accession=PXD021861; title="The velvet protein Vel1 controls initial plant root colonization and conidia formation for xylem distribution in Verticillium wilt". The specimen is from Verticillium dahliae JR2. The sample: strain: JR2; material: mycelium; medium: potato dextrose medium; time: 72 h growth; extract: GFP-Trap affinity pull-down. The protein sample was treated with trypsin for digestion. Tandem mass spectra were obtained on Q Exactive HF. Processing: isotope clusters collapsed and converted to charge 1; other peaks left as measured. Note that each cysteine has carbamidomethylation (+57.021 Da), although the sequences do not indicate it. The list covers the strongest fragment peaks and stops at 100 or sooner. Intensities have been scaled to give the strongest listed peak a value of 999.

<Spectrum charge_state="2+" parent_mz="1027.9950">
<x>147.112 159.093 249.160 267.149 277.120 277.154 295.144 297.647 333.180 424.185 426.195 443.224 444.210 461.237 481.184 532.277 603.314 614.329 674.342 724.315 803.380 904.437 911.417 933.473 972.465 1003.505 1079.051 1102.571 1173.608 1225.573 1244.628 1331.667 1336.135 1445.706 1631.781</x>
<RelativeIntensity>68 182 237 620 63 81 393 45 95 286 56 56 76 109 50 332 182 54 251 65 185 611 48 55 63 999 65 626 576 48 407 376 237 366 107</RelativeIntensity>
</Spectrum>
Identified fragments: 147.11 is y1; 159.09 is immonium W; 267.15 is a2; 277.12 is int. FE; 295.14 is b2; 333.18 is y3; 424.19 is b3; 443.22 is y4-H2O; 444.21 is y4-NH3; 461.24 is y4; 532.28 is y5; 603.31 is y6; 674.34 is y7; 724.32 is b5; 803.38 is y8; 904.44 is y9; 1003.51 is y10; 1102.57 is y11; 1173.61 is y12; 1244.63 is y13; 1331.67 is y14; 1445.71 is y15; 1631.78 is y16
Top hit: FFEWNSAAVVTEAAAQGEK (very strong)
Mods: none
Formula: C93H135N23O30
Calculated mass: 2053.9745 Da
Share of listed intensity explained: 87%
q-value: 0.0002
Protein: Cystathionine beta-synthase (BJF96_g3235, A0A444RSI8)
Species: Verticillium dahliae
Neutral mass: 2053.975 Da